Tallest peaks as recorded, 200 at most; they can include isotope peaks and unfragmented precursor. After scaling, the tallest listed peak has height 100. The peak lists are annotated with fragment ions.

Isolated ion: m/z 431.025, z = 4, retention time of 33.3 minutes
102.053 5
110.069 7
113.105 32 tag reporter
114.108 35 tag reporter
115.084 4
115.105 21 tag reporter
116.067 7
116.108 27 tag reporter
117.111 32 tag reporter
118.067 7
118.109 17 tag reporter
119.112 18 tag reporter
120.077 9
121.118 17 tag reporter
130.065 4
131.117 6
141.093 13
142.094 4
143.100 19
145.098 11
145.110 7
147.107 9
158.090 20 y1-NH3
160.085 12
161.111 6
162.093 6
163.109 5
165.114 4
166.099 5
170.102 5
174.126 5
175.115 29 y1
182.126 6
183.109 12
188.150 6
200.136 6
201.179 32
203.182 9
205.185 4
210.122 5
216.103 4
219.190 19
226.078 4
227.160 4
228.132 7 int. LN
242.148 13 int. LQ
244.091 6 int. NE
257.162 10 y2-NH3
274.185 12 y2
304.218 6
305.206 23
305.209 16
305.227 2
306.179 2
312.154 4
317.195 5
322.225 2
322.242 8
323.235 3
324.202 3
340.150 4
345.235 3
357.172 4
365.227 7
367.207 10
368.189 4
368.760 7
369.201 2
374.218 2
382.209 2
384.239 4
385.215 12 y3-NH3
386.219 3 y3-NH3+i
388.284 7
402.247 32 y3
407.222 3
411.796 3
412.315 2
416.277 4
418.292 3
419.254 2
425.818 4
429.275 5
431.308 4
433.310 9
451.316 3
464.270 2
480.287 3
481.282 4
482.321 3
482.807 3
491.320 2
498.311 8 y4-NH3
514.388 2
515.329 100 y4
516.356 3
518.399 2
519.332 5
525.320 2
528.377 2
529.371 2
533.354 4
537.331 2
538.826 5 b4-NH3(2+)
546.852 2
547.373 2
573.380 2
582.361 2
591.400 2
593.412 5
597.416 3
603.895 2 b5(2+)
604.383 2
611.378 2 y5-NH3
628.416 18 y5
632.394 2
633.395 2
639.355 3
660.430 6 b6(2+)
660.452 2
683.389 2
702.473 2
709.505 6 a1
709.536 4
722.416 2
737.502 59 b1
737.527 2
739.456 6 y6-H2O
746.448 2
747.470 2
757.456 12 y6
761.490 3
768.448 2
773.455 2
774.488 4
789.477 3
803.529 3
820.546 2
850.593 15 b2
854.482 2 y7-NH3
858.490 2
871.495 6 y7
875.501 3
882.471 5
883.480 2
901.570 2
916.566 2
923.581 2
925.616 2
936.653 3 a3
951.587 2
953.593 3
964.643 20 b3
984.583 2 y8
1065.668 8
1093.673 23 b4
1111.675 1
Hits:
#1 (itraq8)-K(itraq8)LNEILQVR, 99%
Formula: C63[13C]14H137N21[15N]2O20 | Monoisotopic mass: 1720.0821 Da | Matched intensity: 53% | Cleavages seen: 8 of 8 | Organism: Mus musculus | Observed mass: 1720.071 Da

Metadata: The sample was obtained from Mus musculus. Conditions of this sample: material: cultured fibroblast cells; time: 24 h treatment; medium: DMEM with 10% fetal bovine serum; mixed in run: normal NIH-3T3 and Ras-transformed NIH-3T3 cells treated with vehicle (DMSO), geldanamycin, PU-H71 or pochoxime A. Protein digestion was performed with trypsin. The instrument was TripleTOF 5600.